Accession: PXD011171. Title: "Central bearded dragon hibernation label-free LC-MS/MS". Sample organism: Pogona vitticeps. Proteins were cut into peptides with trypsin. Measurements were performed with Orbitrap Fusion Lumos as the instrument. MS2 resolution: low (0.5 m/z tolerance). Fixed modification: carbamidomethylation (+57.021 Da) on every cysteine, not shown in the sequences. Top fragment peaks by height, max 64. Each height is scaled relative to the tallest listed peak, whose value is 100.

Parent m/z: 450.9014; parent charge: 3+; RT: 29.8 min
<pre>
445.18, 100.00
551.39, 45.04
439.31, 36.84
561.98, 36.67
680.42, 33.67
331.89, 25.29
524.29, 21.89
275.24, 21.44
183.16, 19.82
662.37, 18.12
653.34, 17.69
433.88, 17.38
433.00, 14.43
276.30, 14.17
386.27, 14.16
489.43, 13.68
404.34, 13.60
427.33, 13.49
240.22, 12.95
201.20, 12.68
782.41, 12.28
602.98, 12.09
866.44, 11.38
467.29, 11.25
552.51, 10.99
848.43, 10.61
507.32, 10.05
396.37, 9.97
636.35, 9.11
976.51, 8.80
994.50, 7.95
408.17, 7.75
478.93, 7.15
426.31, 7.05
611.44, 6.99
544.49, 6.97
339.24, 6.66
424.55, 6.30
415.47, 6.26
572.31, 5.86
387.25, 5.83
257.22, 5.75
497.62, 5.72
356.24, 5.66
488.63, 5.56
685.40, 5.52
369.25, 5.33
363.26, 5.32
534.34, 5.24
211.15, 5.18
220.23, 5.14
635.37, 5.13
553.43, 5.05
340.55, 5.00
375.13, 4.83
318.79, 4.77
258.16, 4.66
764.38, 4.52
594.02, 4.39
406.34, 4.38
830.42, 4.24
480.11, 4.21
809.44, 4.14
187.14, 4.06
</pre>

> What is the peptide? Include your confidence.
EVKQGEEFEKK, very high, 99%

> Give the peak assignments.
a2	201.20
b2-H2O	211.15
y2-H2O	257.22
y2	275.24
b3-H2O	339.24
y3-H2O	386.27
y6-H2O^2+ or b10-H2O^3+	396.37
y3	404.34
y7^2+	433.88
prec-H2O^3+	445.18
b4-H2O	467.29
b5-H2O	524.29
y4-NH3	534.34
y4	551.39
y4 isotope	552.51
y9^2+	561.98
b10^2+	602.98
y10^2+	611.44
b6-H2O	653.34
y5-H2O	662.37
y5	680.42
b7-H2O	782.41
y6	809.44
y7-H2O	848.43
y7	866.44
y8-H2O	976.51
y8	994.50

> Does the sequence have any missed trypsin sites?
The chain stayed uncut after K3 and K10, which makes 2.